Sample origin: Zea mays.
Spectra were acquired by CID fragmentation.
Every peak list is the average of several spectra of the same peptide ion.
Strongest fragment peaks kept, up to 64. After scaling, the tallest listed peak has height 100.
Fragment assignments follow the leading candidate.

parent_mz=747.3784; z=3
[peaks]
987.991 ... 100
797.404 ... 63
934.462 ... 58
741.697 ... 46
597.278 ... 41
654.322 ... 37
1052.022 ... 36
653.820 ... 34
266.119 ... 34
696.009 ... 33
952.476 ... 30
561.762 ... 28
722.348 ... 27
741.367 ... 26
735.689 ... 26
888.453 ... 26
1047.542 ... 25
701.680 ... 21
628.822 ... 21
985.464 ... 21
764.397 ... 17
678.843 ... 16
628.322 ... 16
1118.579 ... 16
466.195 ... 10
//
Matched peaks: y7 = 797.404 | y8 +H = 934.462 | y9 +L = 1047.542 | y10 +A = 1118.579 | y11(2+) +H = 628.322 | y12(2+) +T = 678.843 | y17(2+) = 952.476 | y18(2+) +A = 987.991 | y19(2+) +Q = 1052.022 | y19(3+) = 701.680 | b2 +HQ = 266.119 | b4 +AE = 466.195 | b9 = 985.464 | b10(2+) +H = 561.762 | b11(2+) +A = 597.278 | b12(2+) +L = 653.820 | b13(2+) +H = 722.348 | parent-18(3+) = 741.367 | parent-17(3+) = 741.697 | y11(2+)+i = 628.822 | b12(2+)+i = 654.322
Assignment: HQAETFGLTHALHGTTYLSR - 0.99
Molecular formula: C99H150N30O30 | Monoisotopic mass: 2239.1134 Da | Cleavages seen: 10 of 19